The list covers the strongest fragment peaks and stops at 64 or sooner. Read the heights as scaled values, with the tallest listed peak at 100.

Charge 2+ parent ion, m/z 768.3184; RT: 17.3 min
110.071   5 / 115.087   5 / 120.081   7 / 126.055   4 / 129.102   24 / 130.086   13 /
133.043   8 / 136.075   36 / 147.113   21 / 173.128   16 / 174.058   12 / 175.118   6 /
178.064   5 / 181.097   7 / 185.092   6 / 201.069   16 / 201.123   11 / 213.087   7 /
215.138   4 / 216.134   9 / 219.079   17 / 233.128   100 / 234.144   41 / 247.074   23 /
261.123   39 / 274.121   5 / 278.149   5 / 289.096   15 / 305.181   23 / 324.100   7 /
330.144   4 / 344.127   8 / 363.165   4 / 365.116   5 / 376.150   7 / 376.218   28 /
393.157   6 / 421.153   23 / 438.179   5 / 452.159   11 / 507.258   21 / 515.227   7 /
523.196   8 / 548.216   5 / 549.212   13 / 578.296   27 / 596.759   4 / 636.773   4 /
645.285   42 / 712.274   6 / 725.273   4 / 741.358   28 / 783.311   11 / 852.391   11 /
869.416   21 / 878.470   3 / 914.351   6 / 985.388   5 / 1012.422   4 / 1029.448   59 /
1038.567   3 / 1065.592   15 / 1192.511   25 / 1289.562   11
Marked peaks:
m/z 147.113: y1
m/z 234.144: y2
m/z 305.181: y3
m/z 376.218: y4
m/z 507.258: y5
m/z 578.296: y6
m/z 741.358: y7
m/z 869.416: y8
m/z 1029.448: y9
m/z 515.227: y9++
m/z 1192.511: y10
m/z 596.759: y10++
m/z 1289.562: y11
m/z 645.285: y11++
m/z 247.074: b2
m/z 344.127: b3
m/z 129.102: y1-H2O
m/z 130.086: y1-NH3
m/z 216.134: y2-H2O
m/z 852.391: y8-NH3
m/z 1012.422: y9-NH3
m/z 636.773: y11-NH3++
m/z 219.079: a2
m/z 185.092: int. DP-CO
m/z 213.087: int. DP
m/z 233.128: int. PY-CO
m/z 261.123: int. PY
m/z 274.121: int. AMA
m/z 289.096: int. C(+57.02)Q
m/z 324.100: int. YC(+57.02)
m/z 363.165: int. QYA
m/z 376.150: int. DPY
m/z 421.153: int. PYC(+57.02)
m/z 452.159: int. YC(+57.02)Q
m/z 523.196: int. C(+57.02)QYA
m/z 549.212: int. PYC(+57.02)Q
m/z 712.274: int. PYC(+57.02)QY
m/z 783.311: int. PYC(+57.02)QYA
m/z 133.043: C(cam) immonium
m/z 136.075: Y immonium
Peptide call: MDPYC(+57.02)QYAMAASK
Est. probability: 0.99
Modified residues: carbamidomethylation on C5 | Error: -2.1 ppm | Share of listed intensity explained: 83% | Backbone bonds with an ion: 11 of 12 | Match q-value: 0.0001 | Measured neutral mass: 1534.622 Da | Residues the ladder does not order: M1-D2

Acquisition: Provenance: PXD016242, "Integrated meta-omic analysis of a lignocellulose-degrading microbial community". Conditions of this sample: organism: SEM1b microbial consortium (Ruminiclostridium thermocellum, Coprothermobacter proteolyticus, Methanothermobacter thermautotrophicus and others); material: cells from culture; medium: spruce cellulose medium; time: 18 h. Proteins were subjected to digestion with trypsin. Recorded with HCD fragmentation (instrument: Q Exactive).